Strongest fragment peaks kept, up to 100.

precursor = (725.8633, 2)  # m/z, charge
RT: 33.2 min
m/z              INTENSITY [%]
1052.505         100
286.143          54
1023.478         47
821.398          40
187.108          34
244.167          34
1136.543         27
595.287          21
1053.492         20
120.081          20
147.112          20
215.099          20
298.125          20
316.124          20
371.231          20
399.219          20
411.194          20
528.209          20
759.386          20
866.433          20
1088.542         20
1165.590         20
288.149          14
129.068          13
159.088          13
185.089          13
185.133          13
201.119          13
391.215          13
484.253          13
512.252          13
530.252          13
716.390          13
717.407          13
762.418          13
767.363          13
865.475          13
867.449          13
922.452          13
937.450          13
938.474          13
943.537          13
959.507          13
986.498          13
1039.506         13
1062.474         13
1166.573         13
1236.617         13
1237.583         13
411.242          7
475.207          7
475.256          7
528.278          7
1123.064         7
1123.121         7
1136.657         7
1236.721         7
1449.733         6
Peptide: DVAIDAVNDFFPK, 99%
PTMs: none
Precursor mass error: -1.3 ppm
Intensity explained: 35%
Bond coverage: 7 of 12
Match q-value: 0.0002
Precursor neutral mass: 1449.712 Da
Order not fixed by the main ion series: D1-V2, D5-A6, N8-F11
Fragment assignments: 120.081 = imm(F); 147.112 = y1; 187.108 = a2; 215.099 = b2; 244.167 = y2; 286.143 = b3; 399.219 = b4; 767.363 = y6; 866.433 = y7; 1052.505 = y9; 1165.590 = y10; 1236.617 = y11

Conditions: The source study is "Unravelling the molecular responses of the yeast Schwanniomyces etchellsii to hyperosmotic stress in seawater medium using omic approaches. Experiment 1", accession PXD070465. Conditions of this sample: organism: Schwanniomyces etchellsii; strain: CECT 11406; material: yeast cells. The peptides result from digestion with trypsin. Measured on TripleTOF 6600+.